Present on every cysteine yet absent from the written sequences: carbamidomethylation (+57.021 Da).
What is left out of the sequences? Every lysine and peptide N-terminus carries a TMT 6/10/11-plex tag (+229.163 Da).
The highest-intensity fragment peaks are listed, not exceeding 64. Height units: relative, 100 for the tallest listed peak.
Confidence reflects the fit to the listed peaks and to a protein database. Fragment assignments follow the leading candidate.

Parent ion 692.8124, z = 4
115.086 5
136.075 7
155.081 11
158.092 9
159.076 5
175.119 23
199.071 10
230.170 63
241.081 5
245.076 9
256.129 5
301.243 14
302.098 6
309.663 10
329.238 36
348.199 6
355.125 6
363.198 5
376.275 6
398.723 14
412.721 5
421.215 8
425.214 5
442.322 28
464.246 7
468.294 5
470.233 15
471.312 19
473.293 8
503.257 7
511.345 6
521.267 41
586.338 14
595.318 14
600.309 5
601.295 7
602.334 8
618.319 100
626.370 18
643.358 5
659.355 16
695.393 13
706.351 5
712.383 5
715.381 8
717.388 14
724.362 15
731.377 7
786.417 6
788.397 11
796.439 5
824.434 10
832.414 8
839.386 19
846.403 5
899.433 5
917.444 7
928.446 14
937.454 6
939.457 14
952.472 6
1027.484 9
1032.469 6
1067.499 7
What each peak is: y1 +R = 175.119, y3 +ST = 363.198, y4 +T = 464.246, y5 +G = 521.267, y6 +P = 618.319, y6^2+ = 309.663, y7 +V = 717.388, y8 +D = 832.414, y15^2+ = 939.457, b1 +V = 329.238, b2 +L = 442.322, y1-17 = 158.092, y5-18 = 503.257, y6-18 = 600.309, y6-17 = 601.295, b3-98 = 511.345, b4-98 = 626.370, a1 = 301.243, internal-PG = 155.081, internal-GT = 159.076, internal-ED = 245.076, internal-PGT = 256.129, internal-DAD = 302.098, internal-KD = 473.293, internal-EKD = 602.334, internal-KDAD = 659.355, internal-DEEK = 731.377, whole tag = 230.170
Assignment: VLS(ph)DS(ph)EDEEKDADVPGTSTR [99%]
Calculated monoisotopic mass: 2767.2244 Da | Error: -1.4 ppm | Bonds covered: 10 of 19 | Protein: PH-interacting protein (PHIP, Q8WWQ0)

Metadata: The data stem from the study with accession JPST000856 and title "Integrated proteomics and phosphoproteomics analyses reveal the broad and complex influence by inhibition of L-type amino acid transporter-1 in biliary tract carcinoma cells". Origin (species): Homo sapiens. Sample details: strain: KKU-100; material: biliary tract cancer cells; extract: IMAC phosphopeptide enrichment. Enzyme: trypsin. Analysis was carried out on Q Exactive.